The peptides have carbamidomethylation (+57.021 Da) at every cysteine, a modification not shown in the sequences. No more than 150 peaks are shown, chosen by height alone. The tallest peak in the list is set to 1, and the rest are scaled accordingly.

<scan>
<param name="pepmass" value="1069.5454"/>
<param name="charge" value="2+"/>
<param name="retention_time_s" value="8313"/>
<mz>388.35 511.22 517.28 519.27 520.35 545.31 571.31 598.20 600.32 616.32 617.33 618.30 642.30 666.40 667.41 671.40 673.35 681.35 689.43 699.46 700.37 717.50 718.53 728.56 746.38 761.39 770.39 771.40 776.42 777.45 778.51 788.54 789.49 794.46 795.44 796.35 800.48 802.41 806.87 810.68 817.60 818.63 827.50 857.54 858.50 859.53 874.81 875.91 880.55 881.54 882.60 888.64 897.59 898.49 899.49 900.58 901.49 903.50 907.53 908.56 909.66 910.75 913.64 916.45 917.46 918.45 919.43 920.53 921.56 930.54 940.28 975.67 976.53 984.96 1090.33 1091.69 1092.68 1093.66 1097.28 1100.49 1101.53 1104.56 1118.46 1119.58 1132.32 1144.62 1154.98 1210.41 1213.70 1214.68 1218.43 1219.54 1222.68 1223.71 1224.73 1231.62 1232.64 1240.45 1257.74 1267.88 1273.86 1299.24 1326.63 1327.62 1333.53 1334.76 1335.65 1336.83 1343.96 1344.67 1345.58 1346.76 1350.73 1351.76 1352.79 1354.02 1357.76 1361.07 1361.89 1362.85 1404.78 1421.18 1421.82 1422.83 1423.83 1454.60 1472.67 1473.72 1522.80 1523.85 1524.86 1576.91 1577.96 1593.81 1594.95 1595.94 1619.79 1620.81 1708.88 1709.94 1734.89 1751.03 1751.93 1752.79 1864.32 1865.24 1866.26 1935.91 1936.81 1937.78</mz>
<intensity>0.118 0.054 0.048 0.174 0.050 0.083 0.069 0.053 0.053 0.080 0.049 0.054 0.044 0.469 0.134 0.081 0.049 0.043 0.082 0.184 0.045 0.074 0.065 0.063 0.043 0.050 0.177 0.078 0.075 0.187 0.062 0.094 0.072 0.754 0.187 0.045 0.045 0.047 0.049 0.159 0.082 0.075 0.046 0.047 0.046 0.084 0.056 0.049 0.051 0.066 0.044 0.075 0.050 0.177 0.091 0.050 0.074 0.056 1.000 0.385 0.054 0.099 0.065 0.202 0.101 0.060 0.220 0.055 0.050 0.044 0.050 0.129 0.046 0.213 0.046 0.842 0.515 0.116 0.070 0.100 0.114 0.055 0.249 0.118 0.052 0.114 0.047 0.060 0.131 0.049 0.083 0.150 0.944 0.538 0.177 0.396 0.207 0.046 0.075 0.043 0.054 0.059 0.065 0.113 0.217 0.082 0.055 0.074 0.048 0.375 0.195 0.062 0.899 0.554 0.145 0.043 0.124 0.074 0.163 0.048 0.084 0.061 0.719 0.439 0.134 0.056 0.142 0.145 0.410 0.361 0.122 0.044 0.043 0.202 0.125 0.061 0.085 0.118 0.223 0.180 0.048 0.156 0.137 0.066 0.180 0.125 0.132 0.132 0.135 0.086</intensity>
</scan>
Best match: VAMQDATAQMALLQFMLAGK 0.99
Calculated mass: 2137.0734 Da
Error: +1.3 ppm
Intensity explained: 65%
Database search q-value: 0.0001
Peak assignments: 388.35 y4, 519.27 y5, 666.40 y6, 794.46 y7, 907.53 y8, 1091.69 y10, 1222.68 y11, 1350.73 y12, 1421.82 y13, 1522.80 y14, 1593.81 y15, 1708.88 y16, 545.31 b5, 616.32 b6, 916.45 b9, 1118.46 b11, 1231.62 b12, 1344.67 b13, 1472.67 b14, 1619.79 b15, 776.42 y7-H2O, 777.45 y7-NH3, 1404.78 y13-NH3, 1576.91 y15-NH3, 975.67 y18-H2O++, 598.20 b6-H2O, 770.39 b8-H2O, 898.49 b9-H2O, 1100.49 b11-H2O, 1101.53 b11-NH3, 1326.63 b13-H2O, 1327.62 b13-NH3, 517.28 a5, 689.43 a7, 788.54 y15-H2O++ or b8, 520.35 y5 isotope, 667.41 y6 isotope, 778.51 y7-NH3 isotope, 795.44 y7 isotope, 908.56 y8 isotope, 917.46 b9 isotope, 1092.68 y10 isotope, 1119.58 b11 isotope, 1223.71 y11 isotope, 1232.64 b12 isotope, 1345.58 b13 isotope, 1351.76 y12 isotope, 1422.83 y13 isotope, 1473.72 b14 isotope, 1523.85 y14 isotope, 1577.96 y15-NH3 isotope, 1594.95 y15 isotope, 1709.94 y16 isotope

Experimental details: Recorded for this sample: organism: Bdellovibrio bacteriovorus; material: cells; extract: sucrose gradient top fraction (soluble cytosolic proteins); method: LTQ Orbitrap Velos, CID, 120 min stepped gradient. Peptides were generated by digestion with trypsin. MS/MS fragmentation: CID. Low-resolution MS/MS; allow 0.5 m/z on fragment masses.